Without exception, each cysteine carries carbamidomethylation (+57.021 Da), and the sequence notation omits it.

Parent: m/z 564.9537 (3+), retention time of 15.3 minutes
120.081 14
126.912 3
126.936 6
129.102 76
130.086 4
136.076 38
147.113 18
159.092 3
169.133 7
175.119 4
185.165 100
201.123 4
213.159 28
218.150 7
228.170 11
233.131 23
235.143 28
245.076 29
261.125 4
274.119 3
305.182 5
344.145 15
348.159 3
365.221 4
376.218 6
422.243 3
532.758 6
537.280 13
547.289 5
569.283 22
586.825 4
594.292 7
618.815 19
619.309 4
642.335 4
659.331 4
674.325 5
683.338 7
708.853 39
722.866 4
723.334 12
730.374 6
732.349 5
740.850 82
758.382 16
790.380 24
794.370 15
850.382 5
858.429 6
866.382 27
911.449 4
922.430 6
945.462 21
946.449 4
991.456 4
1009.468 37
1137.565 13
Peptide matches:
1. IVDEVKSQAEAM[Oxidation]AGTK (0.99)
Chemical formula: C70H121N19O27S | Error: -0.4 ppm | Matched intensity: 74% | Bonds covered: 13 of 15 | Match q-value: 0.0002 | Precursor neutral mass: 1691.839 Da | Residues whose order the peaks leave open: A11-M12, G14-T15
Fragment annotation:
- y1, 147.113
- y3, 305.182
- y4, 376.218
- y6, 594.292
- y7, 723.334
- y8, 794.370
- y9, 922.430
- y10, 1009.468
- y11, 1137.565
- y11²⁺, 569.283
- y12²⁺, 618.815
- y13²⁺, 683.338
- y14²⁺, 740.850
- y15²⁺, 790.380
- b2, 213.159
- y1-H2O, 129.102
- y1-NH3, 130.086
- y7-CH4SO, 659.331
- y8-CH4SO, 730.374
- y9-CH4SO, 858.429
- y10-CH4SO, 945.462
- y10-H2O, 991.456
- y11-CH4SO²⁺, 537.280
- y13-H2O²⁺, 674.325
- y14-CH4SO²⁺, 708.853
- y15-CH4SO²⁺, 758.382
- a2, 185.165
- internal VK, 228.170
- internal DE, 245.076
- internal VDE, 344.145

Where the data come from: The proteins were cleaved with trypsin. The data were collected using HCD fragmentation.